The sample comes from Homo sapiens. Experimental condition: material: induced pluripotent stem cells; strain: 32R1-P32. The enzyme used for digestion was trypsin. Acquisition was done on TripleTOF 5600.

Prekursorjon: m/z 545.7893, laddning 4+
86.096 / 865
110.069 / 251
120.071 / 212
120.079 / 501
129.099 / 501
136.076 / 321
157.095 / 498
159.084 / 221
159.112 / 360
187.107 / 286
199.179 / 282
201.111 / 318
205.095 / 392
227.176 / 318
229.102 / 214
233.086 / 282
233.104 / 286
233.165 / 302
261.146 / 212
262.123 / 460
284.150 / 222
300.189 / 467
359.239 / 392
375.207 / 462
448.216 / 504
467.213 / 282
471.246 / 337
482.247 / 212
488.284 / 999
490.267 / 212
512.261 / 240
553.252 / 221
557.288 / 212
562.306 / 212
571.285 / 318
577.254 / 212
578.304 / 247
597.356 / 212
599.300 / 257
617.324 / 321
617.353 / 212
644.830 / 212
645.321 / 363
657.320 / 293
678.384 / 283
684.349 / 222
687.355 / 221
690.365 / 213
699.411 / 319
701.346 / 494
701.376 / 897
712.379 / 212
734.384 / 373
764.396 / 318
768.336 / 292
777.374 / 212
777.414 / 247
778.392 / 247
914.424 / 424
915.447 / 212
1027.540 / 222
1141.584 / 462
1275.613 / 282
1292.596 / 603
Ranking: {"SVLLLAYKPMEGNFEEIAR": "good"}
PTMs: none
Formula: C99H158N24O29S
Calculated mass: 2179.1347 Da
Mass error: -3.0 ppm
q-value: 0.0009
Fragment assignments:
* 359.24 = y3
* 488.28 = y4
* 617.32 = y5
* 764.40 = y6
* 1292.60 = y11
* 187.11 = b2
* 300.19 = b3
* 159.11 = a2
* 86.10 = L/I immonium
* 120.08 = F immonium
* 136.08 = Y immonium